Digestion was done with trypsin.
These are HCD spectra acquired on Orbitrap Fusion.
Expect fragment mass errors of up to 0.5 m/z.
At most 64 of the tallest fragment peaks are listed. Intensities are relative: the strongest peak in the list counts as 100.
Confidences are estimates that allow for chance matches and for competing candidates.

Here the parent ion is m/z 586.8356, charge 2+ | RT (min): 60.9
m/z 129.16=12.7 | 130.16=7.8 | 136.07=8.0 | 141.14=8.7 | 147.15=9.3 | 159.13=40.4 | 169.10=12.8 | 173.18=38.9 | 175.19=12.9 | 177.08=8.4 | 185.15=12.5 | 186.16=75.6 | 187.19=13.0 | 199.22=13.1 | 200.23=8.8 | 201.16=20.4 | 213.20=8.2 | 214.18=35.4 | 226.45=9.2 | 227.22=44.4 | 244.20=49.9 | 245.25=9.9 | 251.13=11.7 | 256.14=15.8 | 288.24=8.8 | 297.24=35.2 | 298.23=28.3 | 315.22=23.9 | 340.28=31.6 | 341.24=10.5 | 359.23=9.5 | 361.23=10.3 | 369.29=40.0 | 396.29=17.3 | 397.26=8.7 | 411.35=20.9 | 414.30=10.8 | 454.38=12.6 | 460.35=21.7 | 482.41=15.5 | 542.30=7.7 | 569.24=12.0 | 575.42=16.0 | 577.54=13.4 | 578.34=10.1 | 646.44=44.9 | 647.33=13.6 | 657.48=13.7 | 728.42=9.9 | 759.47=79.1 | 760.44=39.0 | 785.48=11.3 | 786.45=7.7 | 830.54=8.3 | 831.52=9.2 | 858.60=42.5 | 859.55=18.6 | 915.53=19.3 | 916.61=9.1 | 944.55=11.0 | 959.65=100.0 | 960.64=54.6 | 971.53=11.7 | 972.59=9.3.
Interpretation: NVTVLADTAIR
ID confidence: near certain
Calculated monoisotopic mass: 1171.6561 Da | Mass error: +0.5 ppm | Cleavages seen: 9 of 10 | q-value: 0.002 | Precursor neutral mass: 1171.657 Da | Peptide ends: one end was not made by the enzyme
Peak labels: y1 (175.19); a2 (186.16); b2 (214.18); y2 (288.24); b3-H2O (297.24); b3 (315.22); y3 (359.23); b4-H2O (396.29); b4 (414.30); y4 (460.35); y5 (575.42); y6 (646.44); y6 isotope (647.33); y7 (759.47); y7 isotope (760.44); y8 (858.60); y8 isotope (859.55); y9 (959.65); y9 isotope (960.64)